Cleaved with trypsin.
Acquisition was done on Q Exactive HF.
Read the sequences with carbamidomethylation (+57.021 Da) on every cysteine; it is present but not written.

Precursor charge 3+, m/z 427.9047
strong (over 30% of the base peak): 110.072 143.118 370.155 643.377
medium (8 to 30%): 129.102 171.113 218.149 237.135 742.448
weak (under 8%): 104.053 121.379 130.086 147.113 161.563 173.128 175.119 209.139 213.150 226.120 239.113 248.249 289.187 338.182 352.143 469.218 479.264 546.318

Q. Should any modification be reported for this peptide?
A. Negative.

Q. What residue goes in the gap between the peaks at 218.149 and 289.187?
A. A residue mass of 71.037, that of alanine (A), matches the observed gap of 71.038.

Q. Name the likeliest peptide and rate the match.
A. AVMTHVPGTVAAK
Reliability: confident
Next best: none in contention

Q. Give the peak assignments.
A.
ion	m/z
Imm-M	104.05
Imm-H	110.07
y1-H2O	129.10
y1-NH3	130.09
a2	143.12
y1	147.11
b2	171.11
HV-CO internal	209.14
y2	218.15
HV internal	237.14
TH internal	239.11
y3	289.19
THV internal	338.18
MTH-H2O internal	352.14
MTH internal	370.16
y7	643.38
y8	742.45